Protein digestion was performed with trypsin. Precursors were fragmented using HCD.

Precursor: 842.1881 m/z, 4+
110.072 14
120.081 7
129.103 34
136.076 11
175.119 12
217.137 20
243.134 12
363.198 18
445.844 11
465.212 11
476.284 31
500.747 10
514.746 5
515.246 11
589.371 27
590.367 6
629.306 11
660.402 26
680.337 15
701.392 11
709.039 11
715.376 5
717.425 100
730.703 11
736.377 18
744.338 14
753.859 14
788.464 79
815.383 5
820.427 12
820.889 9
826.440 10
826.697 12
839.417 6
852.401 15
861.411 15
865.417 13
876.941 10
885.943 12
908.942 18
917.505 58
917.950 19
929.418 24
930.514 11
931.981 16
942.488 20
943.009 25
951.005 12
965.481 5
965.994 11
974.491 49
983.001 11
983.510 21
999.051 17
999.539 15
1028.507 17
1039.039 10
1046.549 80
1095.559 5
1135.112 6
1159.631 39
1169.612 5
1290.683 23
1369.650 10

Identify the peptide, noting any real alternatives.
IM[+15.9949]RPDDANVAGNVHGGTILKMIEEAGAIISTR (confidence 99%)

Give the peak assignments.
H immonium 110.07; y(1) 175.12; internal IE 243.13; y(3) 363.20; b(8)++ 465.21; y(4) 476.28; b(9)++ 514.75; y(5) 589.37; b(5) 629.31; y(6) 660.40; b(6)-CH4SO 680.34; y(7) 717.43; b(21)+++ 736.38; b(6) 744.34; b(14)++ 753.86; y(8) 788.46; b(7) 815.38; b(17)-H2O++ 852.40; b(17)++ 861.41; b(8)-CH4SO 865.42; b(18)-H2O++ 908.94; y(9) 917.51; b(18)++ 917.95; b(8) 929.42; y(18)++ 930.51; b(19)-H2O++ 965.48; b(19)++ 974.49; y(19)++ 999.05; y(10) 1046.55; b(21)-NH3++ 1095.56; y(11) 1159.63; y(12) 1290.68; b(13) 1369.65

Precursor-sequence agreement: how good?
Error in ppm: 0.0 (calculated m/z 842.1881).

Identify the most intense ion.
m/z 717.425 corresponds to y(7), i.e. the last 7 residues (GAIISTR), charge 1+.